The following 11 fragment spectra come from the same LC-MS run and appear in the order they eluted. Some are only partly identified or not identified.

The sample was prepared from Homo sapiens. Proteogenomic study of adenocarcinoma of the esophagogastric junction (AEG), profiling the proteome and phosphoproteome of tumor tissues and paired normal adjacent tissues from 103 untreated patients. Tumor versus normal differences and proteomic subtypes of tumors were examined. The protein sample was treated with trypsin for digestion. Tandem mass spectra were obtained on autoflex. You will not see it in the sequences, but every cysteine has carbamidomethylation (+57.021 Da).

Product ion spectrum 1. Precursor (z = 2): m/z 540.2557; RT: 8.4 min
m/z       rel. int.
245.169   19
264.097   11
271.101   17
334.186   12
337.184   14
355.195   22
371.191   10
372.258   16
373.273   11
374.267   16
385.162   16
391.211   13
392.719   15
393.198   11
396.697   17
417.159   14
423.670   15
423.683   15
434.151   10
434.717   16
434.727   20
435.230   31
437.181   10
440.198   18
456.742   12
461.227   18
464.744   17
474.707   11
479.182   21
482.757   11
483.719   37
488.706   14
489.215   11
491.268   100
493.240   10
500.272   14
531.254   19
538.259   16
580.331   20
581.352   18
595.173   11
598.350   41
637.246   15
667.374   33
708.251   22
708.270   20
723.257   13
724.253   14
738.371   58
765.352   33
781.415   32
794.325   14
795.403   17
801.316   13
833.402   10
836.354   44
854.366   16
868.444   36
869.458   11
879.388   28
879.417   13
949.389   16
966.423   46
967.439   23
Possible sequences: {"ISNS(+79.97)PEKPK": 0.99}
Modifications: phosphorylation on S4
Elemental formula: C43H75N12O18P
Precursor mass error: -8.5 ppm
Bonds covered: 6 of 8
Matched peaks: 334.19 = y6-H3PO4 2+ | 337.18 = int. PEK-H2O | 355.20 = int. PEK | 372.26 = y3 | 391.21 = y7-H3PO4 2+ | 434.73 = y8-H3PO4 2+ | 440.20 = y7 2+ | 474.71 = y8-H2O 2+ | 483.72 = y8 2+ | 491.27 = p-H3PO4 2+ | 531.25 = p-H2O 2+ | 580.33 = y5-H2O | 598.35 = y5 | 667.37 = y6-H3PO4 | 708.25 = b6 | 738.37 = b7-H3PO4 | 765.35 = y6 | 781.42 = y7-H3PO4 | 836.35 = b7 | 868.44 = y8-H3PO4 | 879.39 = y7 | 949.39 = y8-NH3 | 966.42 = y8

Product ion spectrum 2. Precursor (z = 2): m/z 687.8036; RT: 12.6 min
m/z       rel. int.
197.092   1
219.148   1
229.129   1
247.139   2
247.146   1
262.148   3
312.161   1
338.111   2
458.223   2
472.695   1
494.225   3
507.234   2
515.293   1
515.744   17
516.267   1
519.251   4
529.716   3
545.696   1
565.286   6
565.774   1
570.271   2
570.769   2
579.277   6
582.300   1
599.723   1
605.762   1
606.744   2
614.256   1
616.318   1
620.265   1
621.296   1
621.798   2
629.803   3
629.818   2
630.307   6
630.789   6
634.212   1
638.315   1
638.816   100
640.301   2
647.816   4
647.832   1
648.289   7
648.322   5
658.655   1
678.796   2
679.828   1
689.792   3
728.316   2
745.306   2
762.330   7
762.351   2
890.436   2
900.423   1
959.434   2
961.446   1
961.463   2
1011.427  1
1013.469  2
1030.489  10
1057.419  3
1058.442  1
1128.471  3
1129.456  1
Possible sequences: {"FVAS(+79.97)KNEQESR": 0.99}
Modifications: phosphorylation on S4
Elemental formula: C54H88N17O23P
Precursor mass error: -3.6 ppm
Bonds covered: 8 of 10
Matched peaks: 219.15 = a2 | 229.13 = b2-H2O | 247.15 = b2 | 262.15 = y2 | 338.11 = int. VAS(+79.97) | 515.29 = b5-H3PO4 | 515.74 = y9-H3PO4 2+ | 519.25 = y4 | 565.29 = y10-H3PO4 2+ | 605.76 = y10-NH3 2+ | 614.26 = y10 2+ | 638.82 = p-H3PO4 2+ | 648.29 = y5 | 678.80 = p-H2O 2+ | 745.31 = y6-NH3 | 762.33 = y6 | 890.44 = y7 | 959.43 = y8-H3PO4 | 1030.49 = y9-H3PO4 | 1057.42 = y8 | 1128.47 = y9

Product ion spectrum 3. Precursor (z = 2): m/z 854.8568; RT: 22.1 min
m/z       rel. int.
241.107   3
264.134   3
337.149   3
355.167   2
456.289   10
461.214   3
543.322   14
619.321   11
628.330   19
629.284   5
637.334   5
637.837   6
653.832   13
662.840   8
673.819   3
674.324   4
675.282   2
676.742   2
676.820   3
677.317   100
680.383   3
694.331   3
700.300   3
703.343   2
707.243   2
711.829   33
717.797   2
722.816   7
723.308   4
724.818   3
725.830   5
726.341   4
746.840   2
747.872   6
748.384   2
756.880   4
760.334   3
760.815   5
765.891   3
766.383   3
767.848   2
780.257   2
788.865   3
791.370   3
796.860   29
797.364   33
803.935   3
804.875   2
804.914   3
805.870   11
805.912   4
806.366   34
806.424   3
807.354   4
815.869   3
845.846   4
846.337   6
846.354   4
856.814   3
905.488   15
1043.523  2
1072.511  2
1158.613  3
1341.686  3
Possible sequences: {"TSS(+79.97)PPSS(+79.97)PQHSPALR": 0.85, "TSS(+79.97)PPS(+79.97)SPQHSPALR": 0.15}
Modifications: phosphorylation on S3 and phosphorylation on S7
Elemental formula: C65H107N21O29P2
Precursor mass error: -1.7 ppm
Bonds covered: 7 of 14
Matched peaks under the best match: 355.17 = b4-H3PO4 | 456.29 = y4 | 543.32 = y5 | 628.33 = y12-H3PO4 2+ | 677.32 = y12 2+ | 680.38 = y6 | 711.83 = y13-H3PO4 2+ | 760.82 = y13 2+ | 805.87 = p-H3PO4 2+ | 845.85 = p-H2O 2+ | 846.34 = p-NH3 2+ | 846.35 = p-H2O 2+ iso1 | 905.49 = y8 | 1072.51 = y9 | 1158.61 = y11-H3PO4

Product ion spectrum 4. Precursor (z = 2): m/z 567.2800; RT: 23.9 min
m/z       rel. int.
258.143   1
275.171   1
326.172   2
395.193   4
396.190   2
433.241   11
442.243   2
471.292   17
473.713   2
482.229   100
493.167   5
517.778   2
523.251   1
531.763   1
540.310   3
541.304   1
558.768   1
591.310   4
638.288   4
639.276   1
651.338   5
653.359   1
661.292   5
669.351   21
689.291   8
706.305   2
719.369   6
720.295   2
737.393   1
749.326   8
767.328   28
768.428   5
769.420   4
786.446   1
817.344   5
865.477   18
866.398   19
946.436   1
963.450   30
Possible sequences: {"AVPVES(+79.97)PVQK": 0.99}
Modifications: phosphorylation on S6
Elemental formula: C47H81N12O18P
Precursor mass error: -6.6 ppm
Bonds covered: 7 of 9
Matched peaks: 258.14 = y2-NH3 | 275.17 = y2 | 326.17 = int. PVE | 433.24 = y8-H3PO4 2+ | 471.29 = y4 | 473.71 = y8-NH3 2+ | 482.23 = y8 2+ | 493.17 = int. PVES(+79.97) | 523.25 = y9-NH3 2+ | 531.76 = y9 2+ | 540.31 = y5-H3PO4 | 558.77 = p-NH3 2+ | 638.29 = y5 | 669.35 = y6-H3PO4 | 689.29 = int. PVES(+79.97)PV | 749.33 = y6-H2O | 767.33 = y6 | 768.43 = y7-H3PO4 | 865.48 = y8-H3PO4 | 866.40 = y7 | 963.45 = y8

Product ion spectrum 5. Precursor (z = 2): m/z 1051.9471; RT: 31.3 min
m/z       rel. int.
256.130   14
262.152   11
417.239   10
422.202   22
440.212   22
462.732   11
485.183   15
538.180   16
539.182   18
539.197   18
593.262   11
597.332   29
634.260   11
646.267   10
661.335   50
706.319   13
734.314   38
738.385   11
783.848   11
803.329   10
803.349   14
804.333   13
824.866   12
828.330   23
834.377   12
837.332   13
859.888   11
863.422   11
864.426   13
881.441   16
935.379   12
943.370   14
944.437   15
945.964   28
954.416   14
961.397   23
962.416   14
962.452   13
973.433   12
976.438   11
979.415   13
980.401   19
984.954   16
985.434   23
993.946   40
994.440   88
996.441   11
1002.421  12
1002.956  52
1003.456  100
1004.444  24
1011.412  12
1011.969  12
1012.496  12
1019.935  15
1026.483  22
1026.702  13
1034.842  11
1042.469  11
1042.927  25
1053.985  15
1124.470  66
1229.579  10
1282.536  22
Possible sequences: {"T(+79.97)PASTPVSGTPQAS(+79.97)PM(+15.99)IER": 0.55, "TPAST(+79.97)PVSGTPQAS(+79.97)PM(+15.99)IER": 0.25, "TPAS(+79.97)TPVSGTPQAS(+79.97)PM(+15.99)IER": 0.05}
Matched peaks under the best match: 256.13 = int. PAS | 417.24 = y3 | 440.21 = b5-H3PO4 | 597.33 = y5-CH4SO | 661.34 = y5 | 706.32 = a7 | 734.31 = b7 | 803.33 = b8-H2O | 824.87 = y15-H2O 2+ | 828.33 = y6 | 881.44 = b10-H3PO4 | 961.40 = b10-H2O | 979.42 = b10 | 1002.96 = p-H3PO4 2+ | 1003.46 = p-H3PO4 2+ iso1 | 1026.48 = y9-H3PO4 | 1042.93 = p-H2O 2+ | 1124.47 = y9 | 1282.54 = y11

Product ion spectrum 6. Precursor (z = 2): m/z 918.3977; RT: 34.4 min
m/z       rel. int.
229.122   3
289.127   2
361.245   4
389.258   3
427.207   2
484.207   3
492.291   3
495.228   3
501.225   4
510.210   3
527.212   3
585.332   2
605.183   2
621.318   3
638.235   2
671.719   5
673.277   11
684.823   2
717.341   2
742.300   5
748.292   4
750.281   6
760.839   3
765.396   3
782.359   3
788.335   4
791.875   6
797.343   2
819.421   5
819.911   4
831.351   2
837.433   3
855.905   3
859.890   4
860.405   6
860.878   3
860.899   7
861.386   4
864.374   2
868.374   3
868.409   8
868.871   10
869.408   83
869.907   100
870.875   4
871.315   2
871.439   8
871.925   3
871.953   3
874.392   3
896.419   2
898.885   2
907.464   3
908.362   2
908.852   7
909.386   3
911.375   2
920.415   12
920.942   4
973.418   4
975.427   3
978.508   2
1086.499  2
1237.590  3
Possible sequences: {"KDQEGDSAAALS(+79.97)LYCK": 0.90}
Modifications: phosphorylation on S12
Elemental formula: C73H119N20O31PS
Precursor mass error: +0.0 ppm
Bonds covered: 5 of 15
Matched peaks: 484.21 = b4-NH3 | 501.23 = b4 | 673.28 = b6 | 742.30 = b7-H2O | 750.28 = y5 | 765.40 = y6-H3PO4 | 788.34 = y14-NH3 2+ | 831.35 = b8 | 869.41 = p-H3PO4 2+ | 869.91 = p-H3PO4 2+ iso1 | 907.46 = y8-H3PO4 | 909.39 = p-H2O 2+ | 973.42 = b10 | 978.51 = y9-H3PO4 | 1086.50 = b11 | 1237.59 = y12-H3PO4

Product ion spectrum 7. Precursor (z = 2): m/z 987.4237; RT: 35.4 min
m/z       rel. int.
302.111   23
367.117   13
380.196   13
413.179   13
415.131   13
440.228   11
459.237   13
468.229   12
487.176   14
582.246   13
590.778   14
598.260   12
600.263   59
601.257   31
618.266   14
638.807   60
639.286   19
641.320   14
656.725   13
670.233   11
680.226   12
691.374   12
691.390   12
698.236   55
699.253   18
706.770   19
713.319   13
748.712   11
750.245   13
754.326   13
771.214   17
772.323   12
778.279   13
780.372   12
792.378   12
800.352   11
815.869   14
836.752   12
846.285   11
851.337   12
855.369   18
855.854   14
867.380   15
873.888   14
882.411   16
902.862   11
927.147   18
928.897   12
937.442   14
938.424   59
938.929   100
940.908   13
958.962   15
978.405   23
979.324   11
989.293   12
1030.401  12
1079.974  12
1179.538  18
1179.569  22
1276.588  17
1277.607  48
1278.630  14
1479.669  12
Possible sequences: {"LGGS(+79.97)TSDPPSSQSFSFHR": 0.30, "LGGSTS(+79.97)DPPSSQSFSFHR": 0.15, "LGGST(+79.97)SDPPSSQSFSFHR": 0.10}
Matched peaks under the best match: 600.26 = b7-H3PO4 | 638.81 = y11 2+ | 680.23 = b7-H2O | 698.24 = b7 | 780.37 = y6 | 938.42 = p-H3PO4 2+ | 938.93 = p-H3PO4 2+ iso1 | 978.41 = p-H2O 2+ | 1179.57 = y10 | 1276.59 = y11

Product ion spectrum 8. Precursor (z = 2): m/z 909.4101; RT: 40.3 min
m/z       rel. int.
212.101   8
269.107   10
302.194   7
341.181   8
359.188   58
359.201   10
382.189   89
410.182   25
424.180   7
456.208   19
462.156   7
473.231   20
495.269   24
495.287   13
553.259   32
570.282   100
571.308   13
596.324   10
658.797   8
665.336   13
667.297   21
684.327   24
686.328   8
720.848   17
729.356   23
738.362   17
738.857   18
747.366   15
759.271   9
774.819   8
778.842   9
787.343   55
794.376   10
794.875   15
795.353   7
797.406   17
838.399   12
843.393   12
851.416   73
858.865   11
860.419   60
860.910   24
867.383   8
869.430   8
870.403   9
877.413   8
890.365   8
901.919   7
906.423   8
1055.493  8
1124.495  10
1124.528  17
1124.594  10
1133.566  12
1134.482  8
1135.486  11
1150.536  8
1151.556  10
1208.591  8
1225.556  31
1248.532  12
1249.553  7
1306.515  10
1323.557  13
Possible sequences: {"LMHLTS(+79.97)EELNPNPDK": 0.98}
Modifications: phosphorylation on S6
Elemental formula: C74H121N20O29PS
Precursor mass error: -0.6 ppm
Bonds covered: 11 of 14
Matched peaks: 212.10 = int. NP | 269.11 = int. MH | 341.18 = y3-H2O | 359.19 = y3 | 382.19 = b3 | 424.18 = int. PNPD | 456.21 = y4-NH3 | 473.23 = y4 | 495.27 = b4 | 553.26 = y5-NH3 | 570.28 = y5 | 596.32 = b5 | 665.34 = b6-H3PO4 | 667.30 = y6-NH3 | 684.33 = y6 | 738.36 = y13-H3PO4 2+ | 738.86 = y13-H3PO4 2+ iso1 | 778.84 = b13 2+ | 787.34 = y13 2+ | 794.38 = b7-H3PO4 | 797.41 = y7 | 860.42 = p-H3PO4 2+ | 1055.49 = y9 | 1124.53 = y10-H3PO4 | 1134.48 = b9 | 1135.49 = b9 iso1 | 1150.54 = b10-H3PO4 | 1225.56 = y11-H3PO4 | 1248.53 = b10 | 1306.52 = y11-NH3 | 1323.56 = y11

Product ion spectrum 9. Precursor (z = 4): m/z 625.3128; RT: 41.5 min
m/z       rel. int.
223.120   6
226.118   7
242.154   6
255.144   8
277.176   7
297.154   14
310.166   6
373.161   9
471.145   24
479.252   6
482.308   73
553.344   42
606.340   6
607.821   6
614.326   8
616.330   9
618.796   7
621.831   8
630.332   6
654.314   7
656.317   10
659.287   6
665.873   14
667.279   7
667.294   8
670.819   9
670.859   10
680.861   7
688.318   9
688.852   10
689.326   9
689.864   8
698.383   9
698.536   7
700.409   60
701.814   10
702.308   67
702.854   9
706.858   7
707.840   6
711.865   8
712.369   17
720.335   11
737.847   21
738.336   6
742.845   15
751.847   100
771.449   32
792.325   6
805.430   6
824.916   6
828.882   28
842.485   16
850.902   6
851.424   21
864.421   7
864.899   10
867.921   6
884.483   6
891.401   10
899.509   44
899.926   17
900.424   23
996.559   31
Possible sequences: {"M(+15.99)RS(+79.97)PQPARPGSAAVPGAAFAPIPR": 0.90}
Modifications: oxidation on M1 and phosphorylation on S3
Elemental formula: C106H173N34O32PS
Precursor mass error: -7.7 ppm
Bonds covered: 9 of 23
Matched peaks: 226.12 = int. PQ | 255.14 = y2-NH3 | 277.18 = y5 2+ | 297.15 = int. QPA | 373.16 = b3-H3PO4 | 471.15 = b3 | 482.31 = y4 | 553.34 = y5 | 700.41 = y6 | 702.31 = b13 2+ | 702.85 = b14-H3PO4 2+ | 742.85 = b14-H2O 2+ | 751.85 = b14 2+ | 771.45 = y7 | 828.88 = b16 2+ | 842.49 = y8 | 891.40 = b18-NH3 2+ | 899.51 = y9 | 899.93 = b18 2+ | 900.42 = b18 2+ iso1 | 996.56 = y10

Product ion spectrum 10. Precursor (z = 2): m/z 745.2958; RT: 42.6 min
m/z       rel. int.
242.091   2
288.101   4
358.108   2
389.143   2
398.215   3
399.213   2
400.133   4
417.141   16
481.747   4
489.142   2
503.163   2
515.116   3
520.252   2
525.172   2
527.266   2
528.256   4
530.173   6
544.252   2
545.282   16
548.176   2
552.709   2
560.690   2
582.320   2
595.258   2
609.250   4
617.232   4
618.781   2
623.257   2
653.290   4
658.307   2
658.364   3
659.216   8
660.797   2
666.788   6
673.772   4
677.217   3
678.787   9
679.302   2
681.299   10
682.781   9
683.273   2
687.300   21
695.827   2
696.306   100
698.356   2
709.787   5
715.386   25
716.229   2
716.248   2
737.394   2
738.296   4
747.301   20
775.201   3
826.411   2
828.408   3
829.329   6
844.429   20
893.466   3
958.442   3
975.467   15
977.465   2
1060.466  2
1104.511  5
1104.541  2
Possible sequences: {"SS(+79.97)MEMEGIFNHK": 0.50, "S(+79.97)SMEMEGIFNHK": 0.50}
Matched peaks under the best match: 288.10 = b3-H3PO4 | 398.22 = y3 | 417.14 = b4-H3PO4 | 515.12 = b4 | 528.26 = y4-NH3 | 545.28 = y4 | 548.18 = b5-H3PO4 | 623.26 = b11-H3PO4 2+ | 658.36 = y5 | 677.22 = b6-H3PO4 | 696.31 = p-H3PO4 2+ | 698.36 = y6-NH3 | 715.39 = y6 | 775.20 = b6 | 826.41 = y7-H2O | 844.43 = y7 | 958.44 = y8-NH3 | 975.47 = y8 | 1104.51 = y9

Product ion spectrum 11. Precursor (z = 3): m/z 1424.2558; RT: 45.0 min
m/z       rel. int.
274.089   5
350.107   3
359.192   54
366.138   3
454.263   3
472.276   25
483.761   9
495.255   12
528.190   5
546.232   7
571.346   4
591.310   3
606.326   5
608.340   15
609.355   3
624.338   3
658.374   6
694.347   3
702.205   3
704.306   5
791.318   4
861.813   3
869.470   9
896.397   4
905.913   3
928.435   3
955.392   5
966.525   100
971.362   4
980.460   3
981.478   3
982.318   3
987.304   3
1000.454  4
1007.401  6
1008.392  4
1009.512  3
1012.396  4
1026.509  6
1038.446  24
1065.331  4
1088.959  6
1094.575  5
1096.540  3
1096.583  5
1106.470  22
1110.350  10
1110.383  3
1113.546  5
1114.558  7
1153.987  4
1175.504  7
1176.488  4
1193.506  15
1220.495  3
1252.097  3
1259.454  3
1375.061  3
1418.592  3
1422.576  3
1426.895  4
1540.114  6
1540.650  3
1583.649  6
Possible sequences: {"APT(+79.97)PVSASSEVSPESQEDSETPAEEDSGS(+79.97)EQPPNSVLPDK": 0.60, "APT(+79.97)PVSASSEVSPESQEDSETPAEEDS(+79.97)GSEQPPNSVLPDK": 0.25}
Matched peaks under the best match: 350.11 = b3 | 359.19 = y3 | 454.26 = y4-H2O | 472.28 = y4 | 483.76 = y9 2+ | 495.26 = int. PPNSV | 546.23 = b5 | 571.35 = y5 | 606.33 = b7-H3PO4 | 608.34 = int. PPNSVL | 658.37 = y6 | 704.31 = b7 | 791.32 = b8 | 869.47 = y8 | 966.53 = y9 | 1007.40 = b10 | 1038.45 = y19 2+ | 1088.96 = y20 2+ | 1094.58 = y10 | 1106.47 = b11 | 1175.50 = b12-H2O | 1193.51 = b12 | 1418.59 = p-NH3 3+